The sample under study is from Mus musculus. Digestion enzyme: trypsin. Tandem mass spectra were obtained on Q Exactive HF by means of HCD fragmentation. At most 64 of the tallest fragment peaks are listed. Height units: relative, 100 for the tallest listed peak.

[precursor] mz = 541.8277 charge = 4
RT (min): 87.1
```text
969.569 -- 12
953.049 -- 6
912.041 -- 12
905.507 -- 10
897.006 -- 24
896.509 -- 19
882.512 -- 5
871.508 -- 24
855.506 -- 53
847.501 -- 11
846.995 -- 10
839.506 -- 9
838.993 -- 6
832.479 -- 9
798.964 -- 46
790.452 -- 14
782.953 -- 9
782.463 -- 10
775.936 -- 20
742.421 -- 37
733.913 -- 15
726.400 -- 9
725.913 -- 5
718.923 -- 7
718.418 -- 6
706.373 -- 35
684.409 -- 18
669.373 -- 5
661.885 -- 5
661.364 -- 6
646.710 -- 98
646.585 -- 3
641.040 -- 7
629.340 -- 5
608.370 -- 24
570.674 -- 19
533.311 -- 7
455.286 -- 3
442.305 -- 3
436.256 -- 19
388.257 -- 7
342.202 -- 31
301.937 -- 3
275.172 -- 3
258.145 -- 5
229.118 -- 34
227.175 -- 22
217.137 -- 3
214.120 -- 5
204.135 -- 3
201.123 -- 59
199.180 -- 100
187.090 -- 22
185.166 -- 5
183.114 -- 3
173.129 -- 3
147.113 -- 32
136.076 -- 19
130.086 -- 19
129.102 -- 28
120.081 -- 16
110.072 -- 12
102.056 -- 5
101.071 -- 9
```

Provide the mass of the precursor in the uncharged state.
2163.282 Da, calculated as (m/z − 1.00728) × 4.

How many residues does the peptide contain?
It contains 19 residues.

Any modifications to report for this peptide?
No, there is none to report.

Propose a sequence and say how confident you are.
- IIDLIIPRGSSQLVRDIQK 99%

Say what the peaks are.
101.071 -> Q immonium, 129.102 -> y1-H2O, 130.086 -> y1-NH3, 147.113 -> y1, 199.180 -> a2, 201.123 -> internal-ID-CO, 227.175 -> b2, 229.118 -> internal-ID, 258.145 -> y2-NH3, 275.172 -> y2, 342.202 -> b3, 388.257 -> y3, 455.286 -> b4, 570.674 -> y15(3+), 608.370 -> y16(3+), 646.710 -> y17(3+), 684.409 -> y18(3+), 733.913 -> y13-NH3(2+), 742.421 -> y13(2+), 790.452 -> y14-NH3(2+), 798.964 -> y14(2+), 846.995 -> y15-NH3(2+), 847.501 -> y15-NH3(2+) iso1, 855.506 -> y15(2+), 912.041 -> y16(2+), 969.569 -> y17(2+)

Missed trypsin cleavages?
missed=2; after R8 and R15.

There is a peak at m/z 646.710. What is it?
m/z 646.710 is labelled y17(3+), which refers to the last 17 residues (DLIIPRGSSQLVRDIQK), charge 3+.

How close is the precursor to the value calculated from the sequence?
That is an error of +3.6 ppm, since the calculated m/z is 541.8258.